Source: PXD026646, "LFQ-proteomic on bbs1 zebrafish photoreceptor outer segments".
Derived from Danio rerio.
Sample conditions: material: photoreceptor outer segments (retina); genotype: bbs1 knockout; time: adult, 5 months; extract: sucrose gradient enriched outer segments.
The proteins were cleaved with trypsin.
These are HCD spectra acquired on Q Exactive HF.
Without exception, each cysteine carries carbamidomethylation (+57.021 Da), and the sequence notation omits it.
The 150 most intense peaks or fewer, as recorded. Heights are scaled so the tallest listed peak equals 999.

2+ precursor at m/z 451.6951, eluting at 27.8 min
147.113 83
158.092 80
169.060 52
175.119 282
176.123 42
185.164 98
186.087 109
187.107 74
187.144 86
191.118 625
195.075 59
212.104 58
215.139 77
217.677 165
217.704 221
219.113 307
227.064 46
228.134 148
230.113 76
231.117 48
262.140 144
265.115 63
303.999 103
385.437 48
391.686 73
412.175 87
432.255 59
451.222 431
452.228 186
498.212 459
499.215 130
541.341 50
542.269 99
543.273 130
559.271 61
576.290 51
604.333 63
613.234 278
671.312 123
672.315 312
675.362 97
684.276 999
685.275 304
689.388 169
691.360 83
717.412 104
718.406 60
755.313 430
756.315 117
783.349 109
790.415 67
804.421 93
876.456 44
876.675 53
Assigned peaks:
175.119: y1
498.212: y3
613.234: y4
684.276: y5
755.313: y6
219.113: b2
158.092: y1-NH3
191.118: a2
176.123: y1 isotope
499.215: y3 isotope
685.275: y5 isotope
756.315: y6 isotope
Best candidate: FAADYCR
Match confidence: high, 99%
Competing matches: none found
Mods: only the fixed ones | Bond coverage: 5 of 6 | Source protein: Pyruvate dehydrogenase E1 component subunit alpha (pdha1b, E7F9W7) | Taxon: Danio rerio | Neutral mass: 901.376 Da | Residues whose order the peaks leave open: Y5-C6